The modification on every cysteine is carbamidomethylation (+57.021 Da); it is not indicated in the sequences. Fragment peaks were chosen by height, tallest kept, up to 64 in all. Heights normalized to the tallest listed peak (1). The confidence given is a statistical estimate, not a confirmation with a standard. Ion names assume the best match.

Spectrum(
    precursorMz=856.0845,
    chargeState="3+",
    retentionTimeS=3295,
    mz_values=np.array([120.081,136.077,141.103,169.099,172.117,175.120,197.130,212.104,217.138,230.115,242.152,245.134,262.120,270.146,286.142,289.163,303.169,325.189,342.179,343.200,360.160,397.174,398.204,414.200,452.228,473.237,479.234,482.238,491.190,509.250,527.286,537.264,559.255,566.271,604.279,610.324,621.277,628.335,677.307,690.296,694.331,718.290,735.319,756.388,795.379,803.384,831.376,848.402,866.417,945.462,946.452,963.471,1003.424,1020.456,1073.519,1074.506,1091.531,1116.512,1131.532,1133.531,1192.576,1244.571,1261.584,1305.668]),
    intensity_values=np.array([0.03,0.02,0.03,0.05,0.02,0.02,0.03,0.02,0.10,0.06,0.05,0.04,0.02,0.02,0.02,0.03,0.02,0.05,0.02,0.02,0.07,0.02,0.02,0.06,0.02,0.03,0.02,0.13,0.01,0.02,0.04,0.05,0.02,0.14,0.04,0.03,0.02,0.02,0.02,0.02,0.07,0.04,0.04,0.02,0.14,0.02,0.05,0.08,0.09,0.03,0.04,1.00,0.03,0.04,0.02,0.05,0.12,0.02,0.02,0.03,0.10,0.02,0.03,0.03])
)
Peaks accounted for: {"175.120": "y1", "289.163": "y3", "452.228": "y4", "509.250": "y5", "566.271": "y6", "694.331": "y7", "795.379": "y8", "866.417": "y9", "963.471": "y10", "482.238": "y10²⁺", "1091.531": "y11", "1192.576": "y12", "1305.668": "y13", "245.134": "b2", "360.160": "b3", "621.277": "b5", "735.319": "b6", "848.402": "b7", "1020.456": "b9", "1133.531": "b10", "1261.584": "b11", "677.307": "y7-NH3", "945.462": "y10-H2O", "946.452": "y10-NH3", "473.237": "y10-H2O²⁺", "1073.519": "y11-H2O", "1074.506": "y11-NH3", "537.264": "y11-H2O²⁺", "718.290": "b6-NH3", "831.376": "b7-NH3", "1003.424": "b9-NH3", "1116.512": "b10-NH3", "1244.571": "b11-NH3", "217.138": "a2", "141.103": "int PA-CO", "169.099": "int PA", "212.104": "int TQ-H2O", "230.115": "int TQ", "242.152": "int LQ", "262.120": "int FN", "270.146": "int PAT", "286.142": "int IN[Deamidated]G", "325.189": "int QLT-H2O", "342.179": "int NNI", "343.200": "int QLT", "398.204": "int TQPA", "414.200": "int N[Deamidated]GLQ", "491.190": "int DFNN", "120.081": "imm F", "136.077": "imm Y"}
Candidate: MLDFNNIN[Deamidated]GLQLTQPATQGGYGGR
Confidence: probable
Chemical formula: C110H172N32O37S | Theoretical neutral mass: 2565.2282 Da | Precursor mass error: +1.4 ppm | Share of listed intensity explained: 91% | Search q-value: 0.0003 | Taxon: Trichoplusia ni | Neutral mass: 2565.232 Da | Order not fixed by the main ion series: M1-L2, F4-N5, N8-G9

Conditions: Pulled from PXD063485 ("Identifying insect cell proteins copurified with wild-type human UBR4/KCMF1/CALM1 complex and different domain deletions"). The origin of the sample is Trichoplusia ni. Conditions of this sample: strain: High Five cells; material: purified recombinant human UBR4/KCMF1/CALM1 complex with copurified insect proteins; extract: HisTrap affinity and size-exclusion purification. The sample was digested using trypsin. Which instrument and fragmentation? Orbitrap Exploris 480 and HCD.